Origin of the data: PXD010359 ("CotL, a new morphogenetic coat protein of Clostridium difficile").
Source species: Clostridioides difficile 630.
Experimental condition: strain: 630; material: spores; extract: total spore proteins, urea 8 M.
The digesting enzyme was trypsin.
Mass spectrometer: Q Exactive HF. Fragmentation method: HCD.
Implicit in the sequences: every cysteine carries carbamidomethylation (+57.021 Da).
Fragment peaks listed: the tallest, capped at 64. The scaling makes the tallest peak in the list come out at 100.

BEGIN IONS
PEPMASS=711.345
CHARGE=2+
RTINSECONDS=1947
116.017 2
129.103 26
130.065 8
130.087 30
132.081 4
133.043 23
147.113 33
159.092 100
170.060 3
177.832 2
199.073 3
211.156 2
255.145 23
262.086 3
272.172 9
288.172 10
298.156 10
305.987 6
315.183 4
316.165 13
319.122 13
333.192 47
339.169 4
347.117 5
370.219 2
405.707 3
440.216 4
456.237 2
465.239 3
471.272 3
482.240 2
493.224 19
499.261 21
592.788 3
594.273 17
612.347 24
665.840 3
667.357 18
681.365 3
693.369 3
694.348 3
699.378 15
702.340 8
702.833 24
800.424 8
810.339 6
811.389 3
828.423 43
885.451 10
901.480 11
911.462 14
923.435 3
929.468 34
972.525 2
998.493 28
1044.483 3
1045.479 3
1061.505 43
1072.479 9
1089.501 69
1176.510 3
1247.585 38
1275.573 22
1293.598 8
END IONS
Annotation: y(1) +K 147.113, y(2) +W 333.192, y(3) +C 493.224, y(4) +T 594.273, y(6) +SE 810.339, y(7) +I 923.435, b(3) +RVN 370.219, b(4) +E 499.261, b(5) +I 612.347, b(6) +S 699.378, b(7) +E 828.423, b(8) +T 929.468, b(8)(2+) 465.239, b(9) +C 1089.501, b(10) +W 1275.573, y(1)-H2O 129.103, y(1)-NH3 130.087, y(2)-H2O 315.183, y(2)-NH3 316.165, y(10)-H2O 1247.585, b(4)-NH3 482.240, b(6)-H2O 681.365, b(7)-NH3 811.389, b(7)-H2O(2+) 405.707, b(8)-H2O 911.462, b(8)-H2O(2+) 456.237, b(9)-NH3 1072.479, a(7) 800.424, a(8) 901.480, a(9) 1061.505, precursor-H2O(2+) 702.340, precursor-NH3(2+) 702.833, internal-TC 262.086, internal-CW-CO 319.122, internal-CW 347.117, Imm-C(cam) 133.043, Imm-W 159.092
Plausible peptides:
* RVNEISETCWK [confident, 99%]
Molecular formula: C60H96N18O20S | Bond coverage: 8 of 10 | Protein: D-alanine--D-alanine ligase (ddl, Q18BS9)